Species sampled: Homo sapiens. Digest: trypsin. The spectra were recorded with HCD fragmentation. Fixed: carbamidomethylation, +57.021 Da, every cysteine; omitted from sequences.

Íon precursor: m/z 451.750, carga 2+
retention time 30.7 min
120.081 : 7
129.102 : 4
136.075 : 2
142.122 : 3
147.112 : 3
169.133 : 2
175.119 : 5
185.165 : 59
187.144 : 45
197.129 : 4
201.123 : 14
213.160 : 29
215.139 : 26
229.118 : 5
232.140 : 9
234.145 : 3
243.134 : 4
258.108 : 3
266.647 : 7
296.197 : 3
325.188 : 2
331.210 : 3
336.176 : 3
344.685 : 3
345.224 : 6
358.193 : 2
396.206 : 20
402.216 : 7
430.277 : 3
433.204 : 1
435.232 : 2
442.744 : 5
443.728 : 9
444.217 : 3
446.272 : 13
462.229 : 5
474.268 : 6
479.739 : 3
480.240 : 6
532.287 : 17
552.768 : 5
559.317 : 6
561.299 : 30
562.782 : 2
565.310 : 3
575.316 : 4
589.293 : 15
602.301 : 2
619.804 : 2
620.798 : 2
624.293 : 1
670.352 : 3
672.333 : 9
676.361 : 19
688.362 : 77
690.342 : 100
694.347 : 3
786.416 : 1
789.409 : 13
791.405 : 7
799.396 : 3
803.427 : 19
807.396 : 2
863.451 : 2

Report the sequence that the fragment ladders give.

With a charge of 2+, the precursor at m/z 451.750 amounts to 901.485 Da as a neutral molecule.

y ions in order from the C-terminus, measured from water plus a proton (19.018):
y1 175.119: +156.101 = R
y2 232.140: +57.021 = G
y3 345.224: +113.084 = L/I
y4 446.272: +101.048 = T
y5 561.299: +115.027 = D
y6 690.342: +129.043 = tentatively E
y7 803.427: +113.085 = L/I
Subtracting the last y ion from MH+: 99.07 = V

These singly charged ions give only part of the sequence: VL[129.043]DTLGR. L stands for leucine or isoleucine, which have the same mass.

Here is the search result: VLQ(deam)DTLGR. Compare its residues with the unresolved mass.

The gap of 129.043 is Q(deam), calculated 129.043.
Total: 901.487 Da calculated, 901.485 Da from the precursor.

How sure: firm
Fragment assignments: 175.119 (y1) | 185.165 (a2) | 187.144 (int TL-CO) | 197.129 (int TL-H2O) | 213.160 (b2) | 215.139 (int TL) | 232.140 (y2) | 243.134 (int LQ(deam)) | 345.224 (y3) | 402.216 (y7 2+) | 442.744 (parent-H2O 2+) | 446.272 (y4) | 561.299 (y5) | 672.333 (y6-H2O) | 690.342 (y6) | 803.427 (y7)